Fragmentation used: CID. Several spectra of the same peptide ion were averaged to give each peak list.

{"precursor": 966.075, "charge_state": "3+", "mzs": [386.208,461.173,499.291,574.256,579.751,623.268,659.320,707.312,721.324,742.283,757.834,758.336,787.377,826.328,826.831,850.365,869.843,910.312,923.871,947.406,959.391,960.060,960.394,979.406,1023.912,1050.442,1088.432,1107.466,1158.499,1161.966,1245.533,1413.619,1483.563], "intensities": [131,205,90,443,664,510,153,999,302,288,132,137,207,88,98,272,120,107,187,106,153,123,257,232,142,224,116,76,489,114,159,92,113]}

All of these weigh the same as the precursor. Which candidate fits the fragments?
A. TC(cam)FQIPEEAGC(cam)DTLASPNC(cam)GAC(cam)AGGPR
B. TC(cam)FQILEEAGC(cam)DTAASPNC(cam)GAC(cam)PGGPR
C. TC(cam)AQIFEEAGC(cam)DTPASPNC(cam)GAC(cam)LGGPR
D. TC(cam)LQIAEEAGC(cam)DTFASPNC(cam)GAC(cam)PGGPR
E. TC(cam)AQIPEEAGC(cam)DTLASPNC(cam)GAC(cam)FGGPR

TC(cam)AQIFEEAGC(cam)DTPASPNC(cam)GAC(cam)LGGPR, option C. A count of matched b and y ions gives 1 for A, 1 for B, 25 for C, 1 for D and 4 for E.

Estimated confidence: 99%
Ions assigned: 386.208 (y4+), 461.173 (b4+), 499.291 (y5+), 574.256 (b5+), 579.751 (y11++), 623.268 (y12++), 659.320 (y6+), 707.312 (y14++), 721.324 (b6+), 757.834 (y15++), 758.336 (y15++ 13C), 787.377 (y8+), 850.365 (b7+), 923.871 (y18++), 947.406 (y9+), 959.391 (y19++), 960.060 (prec-H2O+++), 960.394 (prec-NH3+++), 979.406 (b8+), 1023.912 (y20++), 1050.442 (b9+), 1088.432 (y21++), 1107.466 (b10+), 1158.499 (y11+), 1161.966 (y22++), 1245.533 (y12+), 1413.619 (y14+), 1483.563 (b13+)